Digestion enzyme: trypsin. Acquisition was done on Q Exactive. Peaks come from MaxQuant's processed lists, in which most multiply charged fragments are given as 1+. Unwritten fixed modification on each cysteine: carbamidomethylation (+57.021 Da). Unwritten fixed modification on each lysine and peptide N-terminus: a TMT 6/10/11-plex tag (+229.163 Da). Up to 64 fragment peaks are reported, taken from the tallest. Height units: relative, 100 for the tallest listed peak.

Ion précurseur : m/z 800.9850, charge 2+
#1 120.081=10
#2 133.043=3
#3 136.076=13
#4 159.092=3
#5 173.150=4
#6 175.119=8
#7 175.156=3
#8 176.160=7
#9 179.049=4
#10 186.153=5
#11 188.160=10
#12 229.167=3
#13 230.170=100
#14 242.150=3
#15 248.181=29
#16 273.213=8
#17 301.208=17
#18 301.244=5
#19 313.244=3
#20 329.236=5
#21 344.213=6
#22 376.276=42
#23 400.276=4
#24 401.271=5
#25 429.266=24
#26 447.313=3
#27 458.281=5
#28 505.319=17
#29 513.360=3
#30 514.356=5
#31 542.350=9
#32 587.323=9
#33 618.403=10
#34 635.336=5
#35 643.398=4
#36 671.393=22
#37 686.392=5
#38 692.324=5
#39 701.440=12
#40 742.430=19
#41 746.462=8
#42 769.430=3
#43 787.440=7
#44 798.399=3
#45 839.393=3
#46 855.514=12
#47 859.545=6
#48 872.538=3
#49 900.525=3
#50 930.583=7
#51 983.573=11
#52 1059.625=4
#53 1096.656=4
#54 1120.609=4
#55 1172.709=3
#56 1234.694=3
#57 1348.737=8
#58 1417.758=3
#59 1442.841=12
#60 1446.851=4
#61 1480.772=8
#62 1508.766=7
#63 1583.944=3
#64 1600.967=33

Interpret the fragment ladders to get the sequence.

Neutral precursor mass: 1599.955 Da, from m/z 800.9850 at charge 2+.

y ions in order from the C-terminus, measured from water plus a proton (19.018):
y1 376.276: +357.258 = K(+229.16)
y2 505.319: +129.043 = E
y4 701.440: +196.121 = possibly P + V (order not shown)
Taking the last y ion from MH+ leaves 899.52 = a gap (residues unknown)

b series, read from the N-terminus, beginning at a proton (1.007):
b1 329.236: +328.229 = V with the terminal +229.16
b2 458.281: +129.045 = E
b3 587.323: +129.042 = E
b4 686.392: +99.069 = V
b5 787.440: +101.048 = T
b6 900.525: +113.085 = L/I
b8 1096.656: +196.131 = possibly P + V (order not shown)
From the final b ion to the full peptide (MH+, water subtracted): 486.30 = possibly E + K(+229.16) (order not shown)

The steps fix VEEVTL[196.131 Da]EK, where a mass stands for residues that they leave open. Leu and Ile weigh the same, so both are written L.

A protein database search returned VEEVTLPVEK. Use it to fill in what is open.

The gap of 196.131 is PV, calculated 196.121.
Whole peptide: calculated 1599.949 Da, measured 1599.955.

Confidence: almost certain
Fragment assignments:
230.170: intact tag
376.276: y1+
1600.967: p+
505.319: y2+
701.440: y4+
587.323: b3+
787.440: b5+
329.236: b1+
458.281: b2+
301.244: a1+
686.392: b4+
1096.656: b8+
769.430: b5-H2O+
900.525: b6+